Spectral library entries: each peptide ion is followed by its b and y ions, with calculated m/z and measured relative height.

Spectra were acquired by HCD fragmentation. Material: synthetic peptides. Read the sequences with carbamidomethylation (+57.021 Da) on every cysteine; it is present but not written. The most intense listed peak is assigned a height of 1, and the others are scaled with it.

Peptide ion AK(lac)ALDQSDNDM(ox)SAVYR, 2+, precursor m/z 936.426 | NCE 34
-----
1) (175.119, 0.29) = y1
2) (272.160, 1.00) = b2
3) (338.182, 0.24) = y2
4) (343.198, 0.99) = b3
5) (437.251, 0.16) = y3
6) (508.288, 0.11) = y4
7) (571.309, 0.06) = b5
8) (595.320, 0.11) = y5
9) (742.355, 0.10) = y6
10) (857.382, 0.05) = y7
11) (971.425, 0.13) = y8
12) (1086.452, 0.14) = y9
13) (1173.484, 0.33) = y10
14) (1301.543, 0.09) = y11
15) (1416.570, 0.26) = y12
16) (1529.654, 0.08) = y13
17) (1600.691, 0.14) = y14
-----

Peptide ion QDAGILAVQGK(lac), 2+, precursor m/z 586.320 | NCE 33
-----
1) (244.093, 0.93) = b2
2) (276.155, 0.09) = y2
3) (315.130, 1.00) = b3
4) (485.235, 0.06) = b5
5) (598.320, 0.04) = b6
6) (669.357, 0.02) = b7
7) (857.509, 0.45) = y8
8) (928.546, 0.35) = y9
-----

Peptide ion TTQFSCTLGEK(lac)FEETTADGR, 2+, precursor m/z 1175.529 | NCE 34
-----
1) (175.119, 0.13) = y1
2) (203.103, 0.06) = b2
3) (232.140, 1.00) = y2
4) (331.161, 0.12) = b3
5) (347.167, 0.13) = y3
6) (418.204, 0.09) = y4
7) (478.230, 0.05) = b4
8) (519.252, 0.15) = y5
9) (565.262, 0.02) = b5
10) (620.300, 0.21) = y6
11) (749.342, 0.20) = y7
12) (878.385, 0.23) = y8
13) (1025.453, 0.29) = y9
14) (1225.570, 0.29) = y10
15) (1354.612, 0.11) = y11
16) (1411.634, 0.64) = y12
17) (1524.718, 0.20) = y13
18) (1625.765, 0.14) = y14
-----

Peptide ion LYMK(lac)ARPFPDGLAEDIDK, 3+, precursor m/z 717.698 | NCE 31
-----
1) (147.113, 0.34) = y1
2) (262.140, 0.37) = y2
3) (277.155, 0.39) = b2
4) (375.224, 0.21) = y3
5) (402.211, 0.18) = y7(2+)
6) (418.228, 0.01) = b6(2+)
7) (430.722, 0.01) = y8(2+)
8) (466.755, 0.04) = b7(2+)
9) (490.251, 0.16) = y4
10) (536.761, 0.07) = y10(2+)
11) (619.293, 0.10) = y5
12) (646.329, 0.03) = b10(2+)
13) (679.348, 0.05) = b5
14) (690.330, 0.23) = y6
15) (736.873, 0.03) = y13(2+)
16) (772.391, 0.28) = y14(2+)
17) (803.415, 0.17) = y7
18) (831.421, 0.01) = b14(2+)
19) (835.449, 0.02) = b6
20) (860.436, 0.42) = y8
21) (872.449, 0.43) = y15(2+)
22) (932.502, 0.02) = b7
23) (937.969, 1.00) = y16(2+)
24) (945.477, 0.01) = b16(2+)
25) (975.463, 0.11) = y9
26) (1019.501, 0.09) = y17(2+)
27) (1072.516, 0.25) = y10
28) (1219.584, 0.03) = y11
29) (1291.650, 0.03) = b10
30) (1316.637, 0.09) = y12
31) (1461.756, 0.01) = b12
32) (1543.775, 0.03) = y14
33) (1776.863, 0.01) = b15
-----

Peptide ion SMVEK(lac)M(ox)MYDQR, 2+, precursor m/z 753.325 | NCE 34
-----
1) (175.119, 0.31) = y1
2) (219.080, 0.78) = b2
3) (303.178, 1.00) = y2
4) (318.148, 0.12) = b3
5) (418.204, 0.19) = y3
6) (447.191, 0.03) = b4
7) (530.234, 0.08) = y7(2+)
8) (581.268, 0.22) = y4
9) (712.308, 0.44) = y5
10) (859.344, 0.39) = y6
11) (1059.460, 0.22) = y7
12) (1188.502, 0.26) = y8
13) (1287.571, 0.15) = y9
-----

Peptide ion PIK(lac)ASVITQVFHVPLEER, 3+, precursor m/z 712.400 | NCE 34
-----
1) (175.119, 0.46) = y1
2) (211.144, 0.23) = b2
3) (304.162, 0.25) = y2
4) (411.260, 0.36) = b3
5) (441.768, 0.09) = b8(2+)
6) (482.297, 0.15) = b4
7) (643.341, 1.00) = y5
8) (668.398, 0.08) = b6
9) (677.859, 0.08) = y11(2+)
10) (697.396, 0.10) = b12(2+)
11) (742.409, 0.30) = y6
12) (827.452, 0.08) = y14(2+)
13) (862.970, 0.10) = y15(2+)
14) (879.468, 0.37) = y7
15) (963.028, 0.10) = y16(2+)
16) (1010.588, 0.06) = b9
17) (1026.537, 0.39) = y8
18) (1125.605, 0.17) = y9
19) (1256.725, 0.08) = b11
20) (1354.711, 0.20) = y11
21) (1467.795, 0.14) = y12
-----

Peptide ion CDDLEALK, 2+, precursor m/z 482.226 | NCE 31
-----
1) (147.113, 1.00) = y1
2) (260.197, 0.35) = y2
3) (276.065, 0.25) = b2
4) (287.184, 0.01) = y5(2+)
5) (331.234, 0.36) = y3
6) (344.697, 0.01) = y6(2+)
7) (391.092, 0.30) = b3
8) (402.211, 0.06) = y7(2+)
9) (504.176, 0.05) = b4
10) (573.361, 0.23) = y5
11) (633.218, 0.08) = b5
12) (688.388, 0.48) = y6
13) (704.256, 0.05) = b6
14) (803.415, 0.35) = y7
-----

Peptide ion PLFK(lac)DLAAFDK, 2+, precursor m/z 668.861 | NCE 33
-----
1) (147.113, 0.33) = y1
2) (211.144, 0.82) = b2
3) (262.140, 0.42) = y2
4) (358.213, 0.18) = b3
5) (409.208, 0.32) = y3
6) (429.242, 0.08) = b7(2+)
7) (480.245, 0.40) = y4
8) (490.258, 0.05) = y8(2+)
9) (551.282, 0.29) = y5
10) (558.329, 0.13) = b4
11) (563.793, 0.11) = y9(2+)
12) (620.335, 0.02) = y10(2+)
13) (664.366, 0.31) = y6
14) (673.356, 0.28) = b5
15) (779.393, 0.54) = y7
16) (786.440, 0.09) = b6
17) (857.477, 0.12) = b7
18) (928.514, 0.08) = b8
19) (979.509, 0.51) = y8
20) (1075.582, 0.03) = b9
21) (1126.578, 1.00) = y9
22) (1239.662, 0.35) = y10
-----

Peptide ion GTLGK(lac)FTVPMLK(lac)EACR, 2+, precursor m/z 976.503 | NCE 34
-----
1) (159.076, 0.17) = b2
2) (175.119, 1.00) = y1
3) (272.160, 0.24) = b3
4) (329.182, 0.29) = b4
5) (529.298, 0.28) = b5
6) (676.366, 0.13) = b6
7) (1680.845, 0.20) = y13
-----

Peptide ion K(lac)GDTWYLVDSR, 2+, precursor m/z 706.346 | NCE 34
-----
1) (175.119, 0.29) = y1
2) (258.145, 0.27) = b2
3) (262.151, 1.00) = y2
4) (373.172, 0.51) = b3
5) (377.178, 0.31) = y3
6) (474.219, 0.13) = b4
7) (476.246, 0.26) = y4
8) (589.330, 0.46) = y5
9) (660.299, 0.04) = b5
10) (752.394, 0.84) = y6
11) (823.362, 0.02) = b6
12) (938.473, 0.59) = y7
13) (1039.521, 0.46) = y8
14) (1154.548, 0.32) = y9
15) (1211.569, 0.50) = y10
-----